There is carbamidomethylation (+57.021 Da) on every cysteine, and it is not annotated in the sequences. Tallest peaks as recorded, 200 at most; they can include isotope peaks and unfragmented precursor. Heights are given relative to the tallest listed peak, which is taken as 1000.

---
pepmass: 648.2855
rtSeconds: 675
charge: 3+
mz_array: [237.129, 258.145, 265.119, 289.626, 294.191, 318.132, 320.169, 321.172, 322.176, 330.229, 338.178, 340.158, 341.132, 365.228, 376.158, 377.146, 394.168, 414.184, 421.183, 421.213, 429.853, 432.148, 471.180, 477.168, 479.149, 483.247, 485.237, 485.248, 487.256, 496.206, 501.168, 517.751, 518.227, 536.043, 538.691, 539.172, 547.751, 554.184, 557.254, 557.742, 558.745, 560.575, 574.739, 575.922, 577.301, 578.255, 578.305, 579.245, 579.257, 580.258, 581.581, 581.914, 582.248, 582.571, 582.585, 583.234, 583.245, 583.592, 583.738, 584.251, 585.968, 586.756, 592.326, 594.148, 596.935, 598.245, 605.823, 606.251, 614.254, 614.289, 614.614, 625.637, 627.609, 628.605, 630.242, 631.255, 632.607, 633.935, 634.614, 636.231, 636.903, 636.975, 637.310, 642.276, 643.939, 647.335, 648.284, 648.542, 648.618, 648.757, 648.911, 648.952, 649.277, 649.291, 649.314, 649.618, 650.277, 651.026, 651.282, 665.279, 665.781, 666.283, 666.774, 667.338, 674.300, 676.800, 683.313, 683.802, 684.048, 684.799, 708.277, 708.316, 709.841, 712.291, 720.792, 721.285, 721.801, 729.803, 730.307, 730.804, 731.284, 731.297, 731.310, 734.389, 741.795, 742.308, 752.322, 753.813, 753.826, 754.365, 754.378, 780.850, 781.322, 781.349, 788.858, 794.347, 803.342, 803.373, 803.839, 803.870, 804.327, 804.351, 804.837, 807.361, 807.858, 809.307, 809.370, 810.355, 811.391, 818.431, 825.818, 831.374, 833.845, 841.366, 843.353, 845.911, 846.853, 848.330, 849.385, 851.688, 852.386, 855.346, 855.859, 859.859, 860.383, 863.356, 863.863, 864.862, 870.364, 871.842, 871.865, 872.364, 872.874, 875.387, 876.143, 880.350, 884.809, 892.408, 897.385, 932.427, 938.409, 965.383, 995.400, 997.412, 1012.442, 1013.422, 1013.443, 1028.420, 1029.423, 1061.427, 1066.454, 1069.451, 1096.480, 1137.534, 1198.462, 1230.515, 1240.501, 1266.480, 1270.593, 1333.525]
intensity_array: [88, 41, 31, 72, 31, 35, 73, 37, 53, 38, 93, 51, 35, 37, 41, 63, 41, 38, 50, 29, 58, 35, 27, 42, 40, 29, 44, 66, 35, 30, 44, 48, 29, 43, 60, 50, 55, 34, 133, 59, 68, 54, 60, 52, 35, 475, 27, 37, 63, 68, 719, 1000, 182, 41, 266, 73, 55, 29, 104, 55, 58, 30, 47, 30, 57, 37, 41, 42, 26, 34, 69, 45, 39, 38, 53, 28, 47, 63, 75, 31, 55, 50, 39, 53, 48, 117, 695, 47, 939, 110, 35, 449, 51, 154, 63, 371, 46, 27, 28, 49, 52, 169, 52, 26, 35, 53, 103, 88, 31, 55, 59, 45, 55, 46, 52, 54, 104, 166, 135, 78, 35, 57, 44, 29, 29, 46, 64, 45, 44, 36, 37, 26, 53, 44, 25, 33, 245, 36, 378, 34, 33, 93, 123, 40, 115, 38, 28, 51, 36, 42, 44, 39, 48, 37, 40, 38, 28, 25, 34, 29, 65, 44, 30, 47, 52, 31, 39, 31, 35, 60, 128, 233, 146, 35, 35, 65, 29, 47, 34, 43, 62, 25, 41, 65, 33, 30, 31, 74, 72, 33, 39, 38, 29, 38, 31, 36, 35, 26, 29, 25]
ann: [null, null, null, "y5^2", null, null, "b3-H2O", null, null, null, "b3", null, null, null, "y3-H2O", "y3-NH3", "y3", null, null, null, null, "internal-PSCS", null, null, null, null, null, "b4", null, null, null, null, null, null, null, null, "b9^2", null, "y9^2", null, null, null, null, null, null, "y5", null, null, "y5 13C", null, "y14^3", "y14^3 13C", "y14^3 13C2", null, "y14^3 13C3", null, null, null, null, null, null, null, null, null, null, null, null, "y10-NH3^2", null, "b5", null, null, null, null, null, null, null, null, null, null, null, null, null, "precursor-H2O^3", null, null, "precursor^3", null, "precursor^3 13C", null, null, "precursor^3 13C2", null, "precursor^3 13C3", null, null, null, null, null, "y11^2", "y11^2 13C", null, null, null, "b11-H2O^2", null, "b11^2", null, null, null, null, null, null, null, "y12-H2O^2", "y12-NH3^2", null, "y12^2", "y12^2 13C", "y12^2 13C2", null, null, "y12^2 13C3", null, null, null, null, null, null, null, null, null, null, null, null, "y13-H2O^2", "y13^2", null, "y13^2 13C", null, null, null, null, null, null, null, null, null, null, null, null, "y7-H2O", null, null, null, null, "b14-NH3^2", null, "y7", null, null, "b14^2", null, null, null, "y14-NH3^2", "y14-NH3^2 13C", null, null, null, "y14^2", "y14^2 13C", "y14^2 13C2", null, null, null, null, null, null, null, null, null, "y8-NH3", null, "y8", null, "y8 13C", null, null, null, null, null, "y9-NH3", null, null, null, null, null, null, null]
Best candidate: TVHFETDTYRDPSCSK (prob. 90%)
Calculated mass: 1941.8527 Da
Error: -9.3 ppm
Matched intensity: 52%
Bond coverage: 10 of 15

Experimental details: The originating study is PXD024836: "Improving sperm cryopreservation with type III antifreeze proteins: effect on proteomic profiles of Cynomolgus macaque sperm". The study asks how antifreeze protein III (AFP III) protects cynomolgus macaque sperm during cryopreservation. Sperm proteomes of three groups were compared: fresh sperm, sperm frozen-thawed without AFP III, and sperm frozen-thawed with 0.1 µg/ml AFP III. Experimental condition: organism: Macaca fascicularis; material: sperm. The digesting enzyme was trypsin. Analysis was carried out on timsTOF Pro.